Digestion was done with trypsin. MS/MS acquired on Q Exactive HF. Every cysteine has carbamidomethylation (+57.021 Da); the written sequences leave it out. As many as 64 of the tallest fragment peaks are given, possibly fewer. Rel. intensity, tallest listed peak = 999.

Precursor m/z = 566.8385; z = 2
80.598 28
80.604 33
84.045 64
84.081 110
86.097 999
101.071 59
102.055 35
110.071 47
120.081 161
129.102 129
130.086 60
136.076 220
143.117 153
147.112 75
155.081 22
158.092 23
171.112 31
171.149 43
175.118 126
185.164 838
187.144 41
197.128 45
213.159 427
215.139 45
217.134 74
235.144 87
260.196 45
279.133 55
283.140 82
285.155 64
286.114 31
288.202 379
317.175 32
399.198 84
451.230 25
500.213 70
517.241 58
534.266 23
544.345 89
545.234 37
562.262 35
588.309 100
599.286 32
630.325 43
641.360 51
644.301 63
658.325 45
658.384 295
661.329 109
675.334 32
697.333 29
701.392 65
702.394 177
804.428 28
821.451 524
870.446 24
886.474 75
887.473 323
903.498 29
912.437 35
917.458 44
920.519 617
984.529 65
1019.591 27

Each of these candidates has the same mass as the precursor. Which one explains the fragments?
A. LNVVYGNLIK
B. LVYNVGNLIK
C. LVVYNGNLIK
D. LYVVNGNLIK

C, LVVYNGNLIK.

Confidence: 99%
Interpreted peaks:
- imm. K-NH3, 84.081
- imm. L/I, 86.097
- y1-H2O, 129.102
- y1-NH3, 130.086
- imm. Y, 136.076
- y1, 147.112
- a2, 185.164
- b2, 213.159
- y2, 260.196
- int(GNL), 285.155
- int(NGN), 286.114
- int(NGNL), 399.198
- y5, 544.345
- y6-NH3, 641.360
- y6, 658.384
- y7-NH3, 804.428
- y7, 821.451
- y8-NH3, 903.498
- y8, 920.519
- y9, 1019.591